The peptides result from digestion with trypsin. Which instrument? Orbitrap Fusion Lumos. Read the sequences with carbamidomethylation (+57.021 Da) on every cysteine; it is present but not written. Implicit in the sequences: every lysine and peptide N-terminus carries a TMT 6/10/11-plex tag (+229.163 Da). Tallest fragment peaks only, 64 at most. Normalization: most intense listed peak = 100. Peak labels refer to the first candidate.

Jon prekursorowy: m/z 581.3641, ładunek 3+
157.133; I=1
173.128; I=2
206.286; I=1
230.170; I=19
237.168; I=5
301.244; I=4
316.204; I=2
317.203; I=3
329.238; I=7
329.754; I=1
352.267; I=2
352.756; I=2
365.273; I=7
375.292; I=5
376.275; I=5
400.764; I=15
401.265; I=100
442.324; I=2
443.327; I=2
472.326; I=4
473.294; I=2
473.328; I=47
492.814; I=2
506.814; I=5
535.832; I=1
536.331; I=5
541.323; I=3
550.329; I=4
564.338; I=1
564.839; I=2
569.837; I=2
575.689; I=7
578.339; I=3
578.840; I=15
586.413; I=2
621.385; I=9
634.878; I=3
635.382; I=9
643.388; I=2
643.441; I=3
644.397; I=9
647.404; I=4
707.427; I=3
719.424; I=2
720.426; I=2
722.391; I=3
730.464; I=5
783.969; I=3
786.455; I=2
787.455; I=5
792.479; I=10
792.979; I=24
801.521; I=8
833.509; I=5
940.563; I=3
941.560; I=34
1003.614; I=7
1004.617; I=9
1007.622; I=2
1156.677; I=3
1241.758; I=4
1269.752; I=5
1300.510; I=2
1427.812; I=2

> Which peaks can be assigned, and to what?
230.170 whole tag; 237.168 y2^2; 301.244 a1; 329.238 b1; 376.275 y1; 401.265 b3^2; 473.294 internal KD; 473.328 y2; 506.814 b5^2; 541.323 b6-H2O^2; 550.329 b6^2; 569.837 b7-H2O^2; 575.689 prec-NH3^3; 578.840 b7^2; 586.413 y3; 635.382 b8^2; 707.427 y9^2; 730.464 y5; 801.521 b3; 941.560 y7; 1156.677 b7; 1241.758 a8; 1269.752 b8

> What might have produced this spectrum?
VKDPNSGLPK (0.99)

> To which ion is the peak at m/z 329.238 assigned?
The ion observed at m/z 329.238 is b1. It represents the first residue (V), charge 1+.

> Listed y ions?
y1, y2, y3, y5, y7 and y9.